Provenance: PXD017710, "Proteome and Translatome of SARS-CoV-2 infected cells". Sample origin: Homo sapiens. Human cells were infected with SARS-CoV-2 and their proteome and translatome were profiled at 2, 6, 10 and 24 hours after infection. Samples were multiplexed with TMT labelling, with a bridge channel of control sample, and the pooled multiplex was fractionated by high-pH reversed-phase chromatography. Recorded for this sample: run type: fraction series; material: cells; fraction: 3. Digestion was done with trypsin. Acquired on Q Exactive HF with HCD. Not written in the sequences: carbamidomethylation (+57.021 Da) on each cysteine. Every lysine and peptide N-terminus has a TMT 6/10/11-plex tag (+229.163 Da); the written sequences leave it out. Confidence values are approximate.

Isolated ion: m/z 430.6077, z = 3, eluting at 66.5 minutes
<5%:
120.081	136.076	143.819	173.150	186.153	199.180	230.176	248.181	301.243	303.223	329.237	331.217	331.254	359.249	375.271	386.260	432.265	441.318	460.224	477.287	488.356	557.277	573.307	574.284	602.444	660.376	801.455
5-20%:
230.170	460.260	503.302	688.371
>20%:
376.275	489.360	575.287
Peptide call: TEDIIIK
Est. probability: 70%
Next best: TEDILLK (confidence 25%)
I/L variants: identical fragment masses.
Identified fragments, assuming the first: 230.17 = cleaved tag; 303.22 = a1; 331.22 = b1; 359.25 = y1-NH3; 376.28 = y1; 432.27 = a2; 460.26 = b2; 489.36 = y2; 557.28 = b3-H2O; 575.29 = b3; 602.44 = y3; 660.38 = a4; 688.37 = b4; 801.46 = b5